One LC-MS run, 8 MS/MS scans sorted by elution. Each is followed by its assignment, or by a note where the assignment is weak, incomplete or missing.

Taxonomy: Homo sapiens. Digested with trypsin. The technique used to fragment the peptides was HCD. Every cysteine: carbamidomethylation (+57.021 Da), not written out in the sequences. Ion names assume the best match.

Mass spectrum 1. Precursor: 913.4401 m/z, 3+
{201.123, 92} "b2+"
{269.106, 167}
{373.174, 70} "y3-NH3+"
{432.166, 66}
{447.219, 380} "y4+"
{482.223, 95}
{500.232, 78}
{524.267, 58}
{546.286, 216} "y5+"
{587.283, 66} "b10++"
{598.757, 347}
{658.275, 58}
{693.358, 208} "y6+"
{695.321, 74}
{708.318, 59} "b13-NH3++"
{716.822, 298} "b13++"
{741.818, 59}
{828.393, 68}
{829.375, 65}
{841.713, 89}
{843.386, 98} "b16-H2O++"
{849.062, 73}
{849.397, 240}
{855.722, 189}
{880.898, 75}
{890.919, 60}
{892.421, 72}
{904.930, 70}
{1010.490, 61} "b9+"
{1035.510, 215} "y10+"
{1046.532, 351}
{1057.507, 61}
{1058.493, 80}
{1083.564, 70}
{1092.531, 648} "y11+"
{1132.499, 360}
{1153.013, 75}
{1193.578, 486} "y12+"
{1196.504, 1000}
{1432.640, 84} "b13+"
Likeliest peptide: ISNSRHTVN[+0.9840]YGSDLTGGGDLFVGNEK (0.50); alternatively ISN[+0.9840]SRHTVNYGSDLTGGGDLFVGNEK (0.40)
Protein's organism: Homo sapiens

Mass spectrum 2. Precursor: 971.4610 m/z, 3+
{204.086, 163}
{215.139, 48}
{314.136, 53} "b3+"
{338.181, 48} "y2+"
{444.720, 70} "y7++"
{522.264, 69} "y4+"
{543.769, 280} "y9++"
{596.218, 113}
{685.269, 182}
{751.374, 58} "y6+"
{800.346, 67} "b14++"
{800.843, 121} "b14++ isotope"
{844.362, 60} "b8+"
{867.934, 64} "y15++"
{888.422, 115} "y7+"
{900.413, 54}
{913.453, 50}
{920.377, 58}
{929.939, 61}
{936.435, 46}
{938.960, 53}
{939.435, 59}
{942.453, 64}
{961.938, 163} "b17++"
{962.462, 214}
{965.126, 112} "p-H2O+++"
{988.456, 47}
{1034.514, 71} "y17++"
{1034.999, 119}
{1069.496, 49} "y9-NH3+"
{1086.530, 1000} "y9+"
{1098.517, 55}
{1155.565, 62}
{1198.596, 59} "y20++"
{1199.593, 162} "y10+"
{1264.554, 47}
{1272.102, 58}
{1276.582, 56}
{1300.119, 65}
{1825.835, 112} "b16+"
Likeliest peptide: SPESDSIQWFHNGNLIPTHTQPSYR isolated at M+1 (0.80); alternatively SPESDSIQWFHN[+0.9840]GNLIPTHTQPSYR (0.05)

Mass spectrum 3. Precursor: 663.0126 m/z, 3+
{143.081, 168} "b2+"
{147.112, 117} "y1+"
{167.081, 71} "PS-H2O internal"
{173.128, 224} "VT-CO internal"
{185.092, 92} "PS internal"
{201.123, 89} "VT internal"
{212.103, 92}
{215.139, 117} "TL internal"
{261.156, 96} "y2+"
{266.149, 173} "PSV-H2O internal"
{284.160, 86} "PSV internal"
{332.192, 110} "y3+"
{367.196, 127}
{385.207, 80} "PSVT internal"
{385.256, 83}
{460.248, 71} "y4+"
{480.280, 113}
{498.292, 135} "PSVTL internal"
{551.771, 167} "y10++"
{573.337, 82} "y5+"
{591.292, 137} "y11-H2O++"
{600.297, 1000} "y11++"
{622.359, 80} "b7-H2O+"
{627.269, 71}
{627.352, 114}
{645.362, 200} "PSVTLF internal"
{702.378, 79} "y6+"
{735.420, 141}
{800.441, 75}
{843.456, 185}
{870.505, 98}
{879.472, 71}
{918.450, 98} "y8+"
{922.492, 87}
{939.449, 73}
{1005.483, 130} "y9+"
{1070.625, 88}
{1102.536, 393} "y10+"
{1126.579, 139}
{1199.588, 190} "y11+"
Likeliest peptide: AAPSVTLFPPSSEELQANK isolated at M+1 (0.90)
PTMs: none
Bonds covered: 11 of 18

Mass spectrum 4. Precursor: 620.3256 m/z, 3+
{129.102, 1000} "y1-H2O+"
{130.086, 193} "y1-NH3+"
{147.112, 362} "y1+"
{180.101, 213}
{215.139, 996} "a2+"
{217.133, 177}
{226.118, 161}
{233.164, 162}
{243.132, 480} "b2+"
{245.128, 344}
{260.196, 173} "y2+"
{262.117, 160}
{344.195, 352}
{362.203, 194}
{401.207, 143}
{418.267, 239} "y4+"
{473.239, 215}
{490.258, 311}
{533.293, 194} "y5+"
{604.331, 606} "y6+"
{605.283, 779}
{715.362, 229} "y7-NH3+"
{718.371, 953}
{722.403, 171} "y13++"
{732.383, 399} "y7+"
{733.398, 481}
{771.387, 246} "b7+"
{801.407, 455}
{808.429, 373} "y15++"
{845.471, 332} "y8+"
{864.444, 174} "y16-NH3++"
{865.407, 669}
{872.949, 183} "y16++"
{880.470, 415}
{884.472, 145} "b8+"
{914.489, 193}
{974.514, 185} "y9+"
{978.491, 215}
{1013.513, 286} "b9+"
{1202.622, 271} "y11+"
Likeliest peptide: LEGDLKDLELQADSAIK isolated at M+1 (0.90)
PTMs: none
Bonds covered: 13 of 16
Protein's organism: Homo sapiens

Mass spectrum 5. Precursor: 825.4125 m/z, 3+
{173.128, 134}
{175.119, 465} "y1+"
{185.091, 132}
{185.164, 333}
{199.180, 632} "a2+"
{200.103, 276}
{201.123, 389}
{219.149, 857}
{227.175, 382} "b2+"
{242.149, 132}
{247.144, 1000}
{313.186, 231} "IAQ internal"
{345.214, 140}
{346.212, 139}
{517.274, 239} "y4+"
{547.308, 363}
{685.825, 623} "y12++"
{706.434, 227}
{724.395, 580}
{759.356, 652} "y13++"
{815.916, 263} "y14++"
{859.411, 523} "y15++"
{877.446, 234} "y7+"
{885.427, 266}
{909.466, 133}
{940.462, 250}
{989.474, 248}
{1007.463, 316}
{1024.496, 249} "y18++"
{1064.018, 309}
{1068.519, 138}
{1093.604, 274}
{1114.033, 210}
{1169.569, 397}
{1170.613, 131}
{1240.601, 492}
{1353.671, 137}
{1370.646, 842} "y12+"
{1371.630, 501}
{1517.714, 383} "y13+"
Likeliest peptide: LIAQACVSIFPDSGHFNVDNIR isolated at M+1 (0.80); alternatively LIAQ[+0.9840]ACVSIFPDSGHFNVDNIR (0.10)
Protein's organism: Homo sapiens

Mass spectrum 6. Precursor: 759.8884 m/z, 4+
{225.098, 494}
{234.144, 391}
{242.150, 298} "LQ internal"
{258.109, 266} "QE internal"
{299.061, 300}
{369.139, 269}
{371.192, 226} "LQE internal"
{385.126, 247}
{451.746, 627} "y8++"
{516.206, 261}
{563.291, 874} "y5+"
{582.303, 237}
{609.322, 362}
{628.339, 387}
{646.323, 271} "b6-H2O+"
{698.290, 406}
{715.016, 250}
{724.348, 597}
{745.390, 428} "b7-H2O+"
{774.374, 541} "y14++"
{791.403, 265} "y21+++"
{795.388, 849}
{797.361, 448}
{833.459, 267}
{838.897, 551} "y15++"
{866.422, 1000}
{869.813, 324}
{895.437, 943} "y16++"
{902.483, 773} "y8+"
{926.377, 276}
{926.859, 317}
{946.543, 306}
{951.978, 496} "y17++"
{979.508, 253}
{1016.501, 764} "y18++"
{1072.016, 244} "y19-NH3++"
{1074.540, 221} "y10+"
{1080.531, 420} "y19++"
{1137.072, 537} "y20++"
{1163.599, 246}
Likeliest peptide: QSTSFLVLQEILESEEKGDPNKPSGFR isolated at M+1 (0.90)
PTMs: none
Bonds covered: 11 of 26
Protein's organism: Homo sapiens

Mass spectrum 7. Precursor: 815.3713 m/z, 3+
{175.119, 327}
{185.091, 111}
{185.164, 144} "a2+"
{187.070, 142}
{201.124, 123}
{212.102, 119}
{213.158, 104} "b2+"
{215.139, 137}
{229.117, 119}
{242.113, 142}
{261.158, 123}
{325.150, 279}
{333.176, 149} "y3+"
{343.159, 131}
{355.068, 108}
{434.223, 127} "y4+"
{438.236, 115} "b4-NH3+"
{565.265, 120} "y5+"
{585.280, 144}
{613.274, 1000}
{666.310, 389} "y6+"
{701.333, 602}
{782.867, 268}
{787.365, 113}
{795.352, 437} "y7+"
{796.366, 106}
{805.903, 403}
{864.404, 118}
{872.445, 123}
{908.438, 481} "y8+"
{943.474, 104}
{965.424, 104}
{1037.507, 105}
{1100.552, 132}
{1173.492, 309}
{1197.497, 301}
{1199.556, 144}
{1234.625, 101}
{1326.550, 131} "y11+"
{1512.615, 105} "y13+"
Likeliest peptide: VIQNEFTVGEECELETMTGEK isolated at M+1 (0.80); alternatively VIQN[+0.9840]EFTVGEECELETMTGEK (0.05)
Protein's organism: Homo sapiens

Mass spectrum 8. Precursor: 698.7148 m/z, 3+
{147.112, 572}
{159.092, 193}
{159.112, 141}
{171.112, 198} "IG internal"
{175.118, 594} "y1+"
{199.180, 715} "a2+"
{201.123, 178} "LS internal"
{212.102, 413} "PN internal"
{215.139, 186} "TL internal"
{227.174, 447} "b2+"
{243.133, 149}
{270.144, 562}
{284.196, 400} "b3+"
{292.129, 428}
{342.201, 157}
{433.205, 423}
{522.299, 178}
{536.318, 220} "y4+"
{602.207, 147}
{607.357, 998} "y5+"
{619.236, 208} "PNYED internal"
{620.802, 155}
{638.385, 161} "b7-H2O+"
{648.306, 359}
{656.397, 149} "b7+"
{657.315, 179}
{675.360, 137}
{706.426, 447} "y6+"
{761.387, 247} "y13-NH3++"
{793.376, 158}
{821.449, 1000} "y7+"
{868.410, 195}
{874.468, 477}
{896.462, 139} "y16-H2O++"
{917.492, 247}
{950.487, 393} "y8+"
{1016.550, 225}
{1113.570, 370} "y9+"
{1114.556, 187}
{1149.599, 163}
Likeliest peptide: LIGLSATLPNYEDVATFLR isolated at M+1 (0.90)
PTMs: none
Bonds covered: 10 of 18
Protein's organism: Homo sapiens